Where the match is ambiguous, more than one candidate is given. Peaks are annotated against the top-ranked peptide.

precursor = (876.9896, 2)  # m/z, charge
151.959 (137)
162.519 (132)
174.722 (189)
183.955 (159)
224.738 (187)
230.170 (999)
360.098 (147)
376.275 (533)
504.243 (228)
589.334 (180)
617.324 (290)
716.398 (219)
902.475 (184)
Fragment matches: tag ion 230.170; y(1) 376.275; b(2) 504.243; a(3) 589.334; b(3) 617.324; b(4) 716.398; b(6) 902.475
Candidates:
1. [+229.1629]-NC[+57.0215]LVGENFTIK[+229.1629] | 99%
Mods: a TMT 6/10/11-plex tag on the N-terminus, carbamidomethylation on C2 and a TMT 6/10/11-plex tag on K11
Calculated monoisotopic mass: 1751.9646 Da
Error: +0.0 ppm
Bond coverage: 5 of 10
Organism: Homo sapiens

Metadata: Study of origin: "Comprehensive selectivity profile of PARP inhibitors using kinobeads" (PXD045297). Source species: Homo sapiens. Experimental condition: material: lysate mix of HEK293, K-562, HepG2 cells and placenta; method: kinobeads pull-down, TMT labelled. Protease for the digest: trypsin.